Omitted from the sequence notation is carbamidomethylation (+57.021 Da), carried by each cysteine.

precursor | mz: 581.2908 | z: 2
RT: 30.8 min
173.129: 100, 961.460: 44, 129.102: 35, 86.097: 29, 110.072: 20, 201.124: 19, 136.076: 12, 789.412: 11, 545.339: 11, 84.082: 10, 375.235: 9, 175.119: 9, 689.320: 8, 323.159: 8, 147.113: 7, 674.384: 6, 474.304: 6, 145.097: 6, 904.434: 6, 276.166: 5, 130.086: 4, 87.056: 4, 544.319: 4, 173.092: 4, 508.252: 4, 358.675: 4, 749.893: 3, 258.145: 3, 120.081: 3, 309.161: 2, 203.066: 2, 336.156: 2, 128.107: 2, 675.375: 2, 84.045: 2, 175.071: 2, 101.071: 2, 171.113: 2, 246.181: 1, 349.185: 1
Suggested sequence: SLGDDEAVVTR
Conf.: very high, 99%
Chemical formula: C47H80N14O20
Monoisotopic mass: 1160.5673 Da
Matched intensity: 63%
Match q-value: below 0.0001
Protein: 2-oxoglutarate dehydrogenase E1 component (Pden_0555, A1AZH3)
Protein positions: 48-58
Residues the ladder does not order: S1-L2
Ion assignments: 84.045 = Imm-E-H2O, 86.097 = Imm-L/I, 171.113 = internal-LG, 173.129 = a2, 175.119 = y1, 201.124 = b2, 258.145 = b3, 276.166 = y2, 375.235 = y3, 474.304 = y4, 545.339 = y5, 674.384 = y6, 789.412 = y7, 904.434 = y8, 961.460 = y9

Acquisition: The sample derives from Paracoccus denitrificans PD1222. Sample conditions: strain: PD1222; material: cells; time: mid-exponential phase; extract: SDS lysate, tryptic peptides (SP3). The protease used was trypsin. Tandem mass spectra were obtained on Q Exactive.